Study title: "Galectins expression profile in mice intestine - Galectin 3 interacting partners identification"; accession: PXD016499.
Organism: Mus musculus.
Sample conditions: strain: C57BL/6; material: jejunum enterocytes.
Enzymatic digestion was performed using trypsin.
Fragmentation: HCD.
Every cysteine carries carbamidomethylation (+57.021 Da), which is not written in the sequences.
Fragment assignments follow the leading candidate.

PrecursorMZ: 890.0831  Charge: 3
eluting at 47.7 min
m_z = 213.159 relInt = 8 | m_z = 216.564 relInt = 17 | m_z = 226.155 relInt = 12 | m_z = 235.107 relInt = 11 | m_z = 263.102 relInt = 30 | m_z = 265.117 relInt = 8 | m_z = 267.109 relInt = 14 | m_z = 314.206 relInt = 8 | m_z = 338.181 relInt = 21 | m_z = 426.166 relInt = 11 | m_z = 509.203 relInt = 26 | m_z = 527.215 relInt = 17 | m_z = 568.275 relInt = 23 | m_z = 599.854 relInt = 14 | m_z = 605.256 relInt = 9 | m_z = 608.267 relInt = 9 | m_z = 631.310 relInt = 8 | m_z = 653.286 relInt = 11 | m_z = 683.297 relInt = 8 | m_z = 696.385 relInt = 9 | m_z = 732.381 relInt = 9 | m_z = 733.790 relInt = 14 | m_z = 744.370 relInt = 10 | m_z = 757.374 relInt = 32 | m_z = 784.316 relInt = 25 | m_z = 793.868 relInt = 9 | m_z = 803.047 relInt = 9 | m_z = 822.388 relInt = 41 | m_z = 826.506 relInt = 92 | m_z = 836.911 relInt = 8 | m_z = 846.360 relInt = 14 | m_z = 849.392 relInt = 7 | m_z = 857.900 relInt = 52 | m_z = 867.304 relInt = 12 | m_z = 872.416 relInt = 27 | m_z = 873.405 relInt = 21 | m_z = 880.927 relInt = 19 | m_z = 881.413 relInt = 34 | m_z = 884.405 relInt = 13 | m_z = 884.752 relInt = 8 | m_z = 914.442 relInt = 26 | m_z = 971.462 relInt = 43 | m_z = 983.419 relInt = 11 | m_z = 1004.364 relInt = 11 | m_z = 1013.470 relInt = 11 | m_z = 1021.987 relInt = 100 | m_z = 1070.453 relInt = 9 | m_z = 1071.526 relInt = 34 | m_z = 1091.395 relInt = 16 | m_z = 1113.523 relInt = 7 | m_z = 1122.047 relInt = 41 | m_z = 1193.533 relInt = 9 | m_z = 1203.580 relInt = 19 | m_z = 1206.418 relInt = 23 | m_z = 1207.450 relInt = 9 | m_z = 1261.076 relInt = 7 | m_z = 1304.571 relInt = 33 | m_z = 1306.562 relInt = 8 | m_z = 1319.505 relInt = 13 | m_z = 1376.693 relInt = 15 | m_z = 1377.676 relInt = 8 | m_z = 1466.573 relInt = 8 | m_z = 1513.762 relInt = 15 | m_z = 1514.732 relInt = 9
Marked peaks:
- y2, 338.181
- y4, 568.275
- y5, 683.297
- y6, 846.360
- y7, 983.419
- y8, 1070.453
- y10, 1304.571
- y13++, 793.868
- y14++, 822.388
- y15++, 857.900
- y16++, 914.442
- y17++, 971.462
- y18++, 1021.987
- y19++, 1071.526
- y20++, 1122.047
- y21++, 1203.580
- y22++, 1261.076
- b2, 263.102
- b3, 426.166
- b4, 527.215
- y15-NH3++, 849.392
- y18-NH3++, 1013.470
- y20-NH3++, 1113.523
- b4-H2O, 509.203
- b5-H2O, 608.267
- a2, 235.107
- precursor-NH3+++, 884.405
- int. PK, 226.155
- int. YT, 265.117
Suggested sequence: FDYTVTNLAGGPKPHSHYDTEYR, probability 0.99
Elemental formula: C120H170N32O38 | Calculated monoisotopic mass: 2667.2354 Da | Intensity explained: 54% | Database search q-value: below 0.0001 | Source protein: Lysophosphatidic acid phosphatase type 6 (Acp6, Q8BP40) | Residues: 82-104 | Protein's organism: Mus musculus | Residues whose order the peaks leave open: G11-K13, P14-H15, T20-E21, Y22-R23